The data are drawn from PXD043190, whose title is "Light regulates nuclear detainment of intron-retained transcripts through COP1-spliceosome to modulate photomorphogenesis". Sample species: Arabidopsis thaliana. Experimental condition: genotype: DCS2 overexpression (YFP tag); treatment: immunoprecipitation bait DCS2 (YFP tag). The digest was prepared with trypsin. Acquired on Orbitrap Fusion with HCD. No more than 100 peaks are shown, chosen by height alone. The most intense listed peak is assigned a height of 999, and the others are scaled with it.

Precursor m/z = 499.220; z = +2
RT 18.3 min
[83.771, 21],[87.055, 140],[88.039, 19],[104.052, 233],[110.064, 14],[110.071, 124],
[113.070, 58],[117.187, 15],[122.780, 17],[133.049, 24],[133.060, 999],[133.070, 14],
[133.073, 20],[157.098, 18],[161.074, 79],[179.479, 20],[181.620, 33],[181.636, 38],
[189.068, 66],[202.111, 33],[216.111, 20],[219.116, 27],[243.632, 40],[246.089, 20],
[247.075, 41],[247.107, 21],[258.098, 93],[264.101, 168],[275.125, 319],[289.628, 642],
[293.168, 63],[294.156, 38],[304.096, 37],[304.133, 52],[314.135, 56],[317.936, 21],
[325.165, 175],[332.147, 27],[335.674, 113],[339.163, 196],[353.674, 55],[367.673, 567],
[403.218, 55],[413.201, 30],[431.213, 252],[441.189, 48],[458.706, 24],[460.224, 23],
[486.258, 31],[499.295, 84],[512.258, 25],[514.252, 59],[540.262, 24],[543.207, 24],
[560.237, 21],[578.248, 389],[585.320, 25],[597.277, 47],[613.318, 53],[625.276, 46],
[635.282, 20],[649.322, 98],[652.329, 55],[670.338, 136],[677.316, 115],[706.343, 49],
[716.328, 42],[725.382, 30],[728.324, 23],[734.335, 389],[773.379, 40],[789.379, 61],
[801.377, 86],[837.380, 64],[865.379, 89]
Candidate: HHGVM[Oxidation]VGMN, 99%
Molecular formula: C40H64N14O12S2 | Share of listed intensity explained: 79% | Bond coverage: 7 of 8 | Peptide ends: one end was not made by the enzyme
Peaks accounted for: imm N 87.055, imm M 104.052, imm H 110.071, y1 133.060, internal-GV 157.098, internal-GM-28 161.074, internal-GM 189.068, b4^2 216.111, y2-18 246.089, y2-17 247.075, y2 264.101, b2 275.125, b5^2 289.628, internal-HGV 294.156, y3-17 304.096, internal-GVM[Oxidation] 304.133, b3-18 314.135, b3 332.147, b6^2 339.163, b7^2 367.673, a4 403.218, b4-18 413.201, b4 431.213, internal-HGVM[Oxidation] 441.189, b5-64 514.252, b5-18 560.237, b5 578.248, b6-64 613.318, a6 649.322, b7-64 670.338, b6 677.316, a7 706.343, b7-18 716.328, b7 734.335, b8-64 801.377, a8 837.380, b8 865.379